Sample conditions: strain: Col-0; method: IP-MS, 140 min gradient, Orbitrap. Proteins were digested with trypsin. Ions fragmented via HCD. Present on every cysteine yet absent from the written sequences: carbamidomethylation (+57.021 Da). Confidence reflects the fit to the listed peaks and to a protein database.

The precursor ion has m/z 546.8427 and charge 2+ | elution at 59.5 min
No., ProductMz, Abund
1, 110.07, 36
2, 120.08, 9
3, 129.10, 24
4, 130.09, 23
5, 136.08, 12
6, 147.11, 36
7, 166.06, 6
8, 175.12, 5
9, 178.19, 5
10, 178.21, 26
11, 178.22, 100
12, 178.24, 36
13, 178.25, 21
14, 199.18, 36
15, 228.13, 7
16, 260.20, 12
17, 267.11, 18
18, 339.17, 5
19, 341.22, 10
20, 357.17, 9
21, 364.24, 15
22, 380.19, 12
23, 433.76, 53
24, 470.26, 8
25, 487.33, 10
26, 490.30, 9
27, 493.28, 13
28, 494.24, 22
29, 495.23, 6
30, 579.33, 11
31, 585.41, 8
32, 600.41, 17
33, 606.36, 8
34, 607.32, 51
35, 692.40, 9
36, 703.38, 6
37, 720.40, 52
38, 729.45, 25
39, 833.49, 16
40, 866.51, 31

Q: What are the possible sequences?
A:
#1 IIHEINLLK [almost certain]

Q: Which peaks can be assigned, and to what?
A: y1 at 147.11; y2 at 260.20; y4 at 487.33; y5 at 600.41; y6 at 729.45; y7 at 866.51; y7 2+ at 433.76; y8 2+ at 490.30; b3 at 364.24; b4 at 493.28; b5 at 606.36; b6 at 720.40; b7 at 833.49; y1-H2O at 129.10; y1-NH3 at 130.09; b6-NH3 at 703.38; a2 at 199.18; a6 at 692.40; int(IN) at 228.13; int(HE) at 267.11; int(EIN-H2O) at 339.17; int(INL) at 341.22; int(EIN) at 357.17; int(IHE) at 380.19; int(EINL) at 470.26; int(HEIN) at 494.24; immonium H at 110.07

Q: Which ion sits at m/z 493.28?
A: The ion b4 accounts for m/z 493.28: the first 4 residues (IIHE), charge 1+.